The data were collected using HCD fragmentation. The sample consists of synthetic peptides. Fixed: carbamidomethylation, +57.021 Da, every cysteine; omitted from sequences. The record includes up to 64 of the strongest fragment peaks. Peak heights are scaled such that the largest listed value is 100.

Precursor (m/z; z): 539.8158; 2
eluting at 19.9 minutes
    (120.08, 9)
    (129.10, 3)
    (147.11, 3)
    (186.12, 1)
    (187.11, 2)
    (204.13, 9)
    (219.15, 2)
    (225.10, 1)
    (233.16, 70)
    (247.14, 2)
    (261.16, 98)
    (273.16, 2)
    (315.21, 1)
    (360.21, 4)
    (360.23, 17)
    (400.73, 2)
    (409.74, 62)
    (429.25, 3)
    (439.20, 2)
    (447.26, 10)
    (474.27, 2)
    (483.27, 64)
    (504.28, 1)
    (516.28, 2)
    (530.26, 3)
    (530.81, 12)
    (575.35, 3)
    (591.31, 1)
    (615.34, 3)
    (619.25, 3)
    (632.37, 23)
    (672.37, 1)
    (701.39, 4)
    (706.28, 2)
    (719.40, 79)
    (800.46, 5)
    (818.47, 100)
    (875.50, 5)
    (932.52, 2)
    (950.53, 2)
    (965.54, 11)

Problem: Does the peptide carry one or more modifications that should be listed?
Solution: No modifications to list.

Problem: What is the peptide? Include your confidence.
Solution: IFVSGKSGVGK, confident

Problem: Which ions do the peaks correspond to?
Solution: immonium F = 120.08, y(1)-H2O = 129.10, y(1) = 147.11, y(2)-H2O = 186.12, y(2)-NH3 = 187.11, y(2) = 204.13, int. FV-CO = 219.15, a(2) = 233.16, int. FV = 247.14, b(2) = 261.16, int. SGK = 273.16, b(7)^2 = 360.21, b(3) = 360.23, y(9)-H2O^2 = 400.73, y(9)^2 = 409.74, b(4)-H2O = 429.25, b(4) = 447.26, y(10)-H2O^2 = 474.27, y(10)^2 = 483.27, b(5) = 504.28, prec-H2O^2 = 530.81, y(6) = 575.35, b(6)-NH3 = 615.34, b(6) = 632.37, b(7)-H2O = 701.39, b(7) = 719.40, y(9)-H2O = 800.46, y(9) = 818.47, b(9) = 875.50, b(10) = 932.52, y(10) = 965.54